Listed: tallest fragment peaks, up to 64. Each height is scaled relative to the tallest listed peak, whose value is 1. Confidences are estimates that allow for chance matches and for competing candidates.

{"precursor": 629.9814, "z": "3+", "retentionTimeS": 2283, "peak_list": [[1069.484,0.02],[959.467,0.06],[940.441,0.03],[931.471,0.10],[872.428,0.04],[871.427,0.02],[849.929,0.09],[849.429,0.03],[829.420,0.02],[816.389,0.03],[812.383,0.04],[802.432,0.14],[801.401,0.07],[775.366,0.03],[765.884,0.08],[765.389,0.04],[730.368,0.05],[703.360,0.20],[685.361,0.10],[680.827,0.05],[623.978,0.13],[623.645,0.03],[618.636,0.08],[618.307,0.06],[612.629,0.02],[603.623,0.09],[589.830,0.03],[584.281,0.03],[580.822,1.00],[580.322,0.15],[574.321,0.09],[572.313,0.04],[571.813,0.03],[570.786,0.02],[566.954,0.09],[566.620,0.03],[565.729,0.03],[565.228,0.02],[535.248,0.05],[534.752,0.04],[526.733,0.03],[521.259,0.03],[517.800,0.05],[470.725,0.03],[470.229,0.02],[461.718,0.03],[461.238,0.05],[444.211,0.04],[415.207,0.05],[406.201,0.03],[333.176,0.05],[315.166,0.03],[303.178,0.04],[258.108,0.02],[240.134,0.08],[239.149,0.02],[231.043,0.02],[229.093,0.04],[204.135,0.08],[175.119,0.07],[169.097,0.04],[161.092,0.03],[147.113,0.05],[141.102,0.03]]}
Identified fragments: y_1 at 147.113, y_2 at 204.135, y_3 at 333.176, y_4 at 461.238, y_5 at 574.321, y_6 at 703.360, y_7 at 802.432, y_8 at 931.471, y_14^2+ at 816.389, b_7 at 829.420, b_7^2+ at 415.207, b_15^2+ at 871.427, y_3-H2O at 315.166, y_4-NH3 at 444.211, y_6-H2O at 685.361, y_9-H2O^2+ at 521.259, b_2-H2O at 239.149, b_2-NH3 at 240.134, b_7-NH3 at 812.383, b_7-H2O^2+ at 406.201, b_8-NH3 at 940.441, b_8-H2O^2+ at 470.229, b_8-NH3^2+ at 470.725, b_9-NH3 at 1069.484, b_9-H2O^2+ at 534.752, b_9-NH3^2+ at 535.248, b_10-H2O^2+ at 584.281, precursor-H2O^3+ at 623.978
Candidate: QKEKEDAQEVELQEGK
Probability correct: 99%
Other candidates: none found
Molecular formula: C78H130N22O32; Calculated mass: 1886.9222 Da; Bonds covered: 10 of 15; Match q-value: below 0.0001; From protein: A-kinase anchor protein 12 (AKAP12, Q02952); Organism: Homo sapiens; Observed mass: 1886.922 Da; Residues whose order the peaks leave open: Q1-K2, E3-A7

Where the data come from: The study covers Homo sapiens and Mus musculus. The peptides come from proteins digested with trypsin. Spectrometer: Q Exactive.